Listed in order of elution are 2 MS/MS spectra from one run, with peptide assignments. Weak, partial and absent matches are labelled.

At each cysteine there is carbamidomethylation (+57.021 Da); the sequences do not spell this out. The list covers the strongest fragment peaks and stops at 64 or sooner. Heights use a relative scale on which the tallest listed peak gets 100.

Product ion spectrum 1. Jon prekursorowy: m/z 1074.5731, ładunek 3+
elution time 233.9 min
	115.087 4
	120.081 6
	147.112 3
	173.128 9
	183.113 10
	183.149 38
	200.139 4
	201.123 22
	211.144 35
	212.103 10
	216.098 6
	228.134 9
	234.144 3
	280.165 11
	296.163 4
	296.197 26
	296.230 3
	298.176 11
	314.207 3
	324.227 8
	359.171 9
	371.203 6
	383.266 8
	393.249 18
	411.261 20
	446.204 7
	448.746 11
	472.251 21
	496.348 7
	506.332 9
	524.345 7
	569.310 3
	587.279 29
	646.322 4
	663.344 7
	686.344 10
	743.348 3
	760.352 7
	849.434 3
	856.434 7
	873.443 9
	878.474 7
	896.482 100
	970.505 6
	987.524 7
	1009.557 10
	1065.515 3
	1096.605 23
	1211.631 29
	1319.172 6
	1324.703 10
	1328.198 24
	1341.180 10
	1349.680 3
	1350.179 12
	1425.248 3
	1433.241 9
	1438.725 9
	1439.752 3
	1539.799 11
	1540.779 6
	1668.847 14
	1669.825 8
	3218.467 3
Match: ISLPLPNFSSLNLR(cit)ETNLDSLPLVDTHSK - medium, 70% or ISLPLPNFSSLNLRETN(deam)LDSLPLVDTHSK - very low, 25%
Peak assignments, assuming the first: 896.482 [y8], 183.149 [internal-LP-CO], 211.144 [internal-LP], 1211.631 [y11], 587.279 [y5], 296.197 [b3-H2O], 1096.605 [y10], 201.123 [b2], 472.251 [y4], 411.261 [b4], 393.249 [b4-H2O], 1668.847 [y15], 280.165 [internal-SLP-H2O], 448.746 [y8++], 298.176 [internal-SLP], 1539.799 [y14], 1009.557 [y9], 686.344 [y6], 1341.180 [y24-NH3++], 212.103 [internal-PN], 1324.703 [y12], 183.113 [b2-H2O], 228.134 [internal-LN], 506.332 [b5-H2O], 359.171 [internal-PNF], 173.128 [a2], 324.227 [internal-LPL], 383.266 [a4], 878.474 [y8-H2O], 496.348 [a5], 446.204 [internal-PNFS], 663.344 [internal-PLVDTH], 524.345 [b5], 371.203 [y3], 216.098 [internal-TN], 120.081 [imm. F], 200.139 [internal-LN-CO], 646.322 [internal-PNFSSL], 569.310 [internal-PLPNF], 314.207 [b3], 1349.680 [y24++], 234.144 [y2], 147.112 [y1]

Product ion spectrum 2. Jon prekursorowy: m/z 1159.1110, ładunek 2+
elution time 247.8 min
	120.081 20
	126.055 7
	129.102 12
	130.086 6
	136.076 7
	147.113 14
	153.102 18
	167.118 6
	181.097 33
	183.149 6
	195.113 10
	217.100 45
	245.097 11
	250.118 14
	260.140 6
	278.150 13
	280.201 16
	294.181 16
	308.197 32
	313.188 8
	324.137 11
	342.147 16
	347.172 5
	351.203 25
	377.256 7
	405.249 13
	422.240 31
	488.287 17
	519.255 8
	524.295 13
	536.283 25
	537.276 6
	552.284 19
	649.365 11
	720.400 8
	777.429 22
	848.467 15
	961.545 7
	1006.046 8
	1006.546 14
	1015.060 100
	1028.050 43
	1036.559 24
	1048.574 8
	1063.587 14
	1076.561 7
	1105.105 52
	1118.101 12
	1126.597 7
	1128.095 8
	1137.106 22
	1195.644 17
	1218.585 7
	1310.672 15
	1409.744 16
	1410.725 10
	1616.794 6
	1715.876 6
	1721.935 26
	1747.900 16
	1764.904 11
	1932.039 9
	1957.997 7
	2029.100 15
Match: M(ox)PPPLPTRVDFSLAGALNAGFK selected as M+2 - fairly high, 95%
Monoisotopic mass: 2314.2144 Da | Backbone bonds with an ion: 17 of 21 | Order not shown by the fragments: M1-P2, P4-L5, P6-R8
Peak assignments: 217.100 [a2], 181.097 [b2-CH4SO], 308.197 [internal-PPL], 422.240 [y4], 536.283 [y5], 351.203 [y3], 777.429 [y8], 120.081 [imm. F], 552.284 [b5], 1195.644 [y12], 488.287 [b5-CH4SO], 1409.744 [y14], 294.181 [y2], 342.147 [b3], 848.467 [y9], 1310.672 [y13], 147.113 [y1], 405.249 [internal-PPPL], 278.150 [b3-CH4SO], 129.102 [y1-H2O], 649.365 [y6], 245.097 [b2], 324.137 [b3-H2O], 1048.574 [y11], 519.255 [y5-NH3], 313.188 [internal-LAGA], 720.400 [y7], 1076.561 [b21-NH3++], 961.545 [y10], 130.086 [y1-NH3]

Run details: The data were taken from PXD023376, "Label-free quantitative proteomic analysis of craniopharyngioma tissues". The sample was sourced from Homo sapiens. Conditions of this sample: material: tumor tissue; clinical group: adamantinomatous craniopharyngioma. enzyme=trypsin. Measured on Q Exactive Plus (HCD).